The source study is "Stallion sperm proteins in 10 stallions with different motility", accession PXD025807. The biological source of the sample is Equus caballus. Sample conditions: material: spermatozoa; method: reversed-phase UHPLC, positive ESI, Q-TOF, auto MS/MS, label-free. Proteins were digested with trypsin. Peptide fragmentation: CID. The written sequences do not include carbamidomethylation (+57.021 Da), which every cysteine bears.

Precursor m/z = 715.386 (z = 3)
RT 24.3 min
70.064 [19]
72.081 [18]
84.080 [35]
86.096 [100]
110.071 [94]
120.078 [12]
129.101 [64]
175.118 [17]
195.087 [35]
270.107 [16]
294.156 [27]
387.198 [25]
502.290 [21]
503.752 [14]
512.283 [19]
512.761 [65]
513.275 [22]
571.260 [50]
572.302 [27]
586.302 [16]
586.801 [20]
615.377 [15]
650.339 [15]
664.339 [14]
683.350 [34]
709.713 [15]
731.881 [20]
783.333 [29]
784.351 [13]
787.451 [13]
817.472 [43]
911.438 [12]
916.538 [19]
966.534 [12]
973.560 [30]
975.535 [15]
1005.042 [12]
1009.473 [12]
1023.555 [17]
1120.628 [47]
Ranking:
1. HGVYNPDKIFGVTTLDIVR: near certain, 99%
Mods: none
Theoretical neutral mass: 2143.1426 Da
Intensity explained: 73%
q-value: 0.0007
Neutral mass: 2143.136 Da
Order not fixed by the main ion series: H1-G2, Y4-N5, P6-D7, D16-V18
Peak labels: 175.118 y1 | 502.290 y4 | 615.377 y5 | 817.472 y7 | 916.538 y8 | 973.560 y9 | 1120.628 y10 | 787.451 y14^2 | 975.535 y17^2 | 195.087 b2 | 294.156 b3 | 571.260 b5 | 783.333 b7 | 911.438 b8 | 512.761 b9^2 | 586.302 b10^2 | 664.339 b12^2 | 966.534 y17-H2O^2 | 503.752 b9-H2O^2 | 709.713 p-NH3^3 | 70.064 imm. P | 72.081 imm. V | 84.080 imm. K-NH3 | 86.096 imm. L/I | 110.071 imm. H | 120.078 imm. F | 586.801 b10^2 M+1